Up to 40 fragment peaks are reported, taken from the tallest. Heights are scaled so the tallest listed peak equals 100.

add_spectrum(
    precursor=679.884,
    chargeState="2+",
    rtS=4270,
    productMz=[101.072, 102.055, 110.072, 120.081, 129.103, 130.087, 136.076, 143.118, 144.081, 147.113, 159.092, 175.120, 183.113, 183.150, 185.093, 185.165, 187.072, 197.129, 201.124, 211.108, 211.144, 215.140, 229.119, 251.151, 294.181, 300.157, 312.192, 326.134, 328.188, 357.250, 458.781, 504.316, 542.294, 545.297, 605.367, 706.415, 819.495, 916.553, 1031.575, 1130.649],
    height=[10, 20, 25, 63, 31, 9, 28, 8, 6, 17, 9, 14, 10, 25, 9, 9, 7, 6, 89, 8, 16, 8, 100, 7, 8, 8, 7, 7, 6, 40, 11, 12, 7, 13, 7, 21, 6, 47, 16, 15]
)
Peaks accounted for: 147.113 (y1), 357.250 (y3), 504.316 (y4), 605.367 (y5), 706.415 (y6), 819.495 (y7), 916.553 (y8), 458.781 (y8 2+), 1031.575 (y9), 1130.649 (y10), 229.119 (b2), 328.188 (b3), 129.103 (y1-H2O), 130.087 (y1-NH3), 211.108 (b2-H2O), 201.124 (a2), 183.150 (internal PI-CO), 197.129 (internal IT-H2O), 211.144 (internal PI), 215.140 (internal IT), 294.181 (internal PIT-H2O), 312.192 (internal PIT), 102.055 (immonium E), 120.081 (immonium F)
Call: VEVDPITTFPLK (high, 99%)
Mods: none | Molecular formula: C64H103N13O19 | Share of listed intensity explained: 77% | Cleavages seen: 9 of 11 | Protein: Collagen alpha-1(XIV) chain (COL14A1, Q05707) | Taxon: Homo sapiens

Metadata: The analysed material came from Homo sapiens. Sample details: material: liver tissue; method: LC-MS/MS, Q Exactive HF. Fragmented using HCD.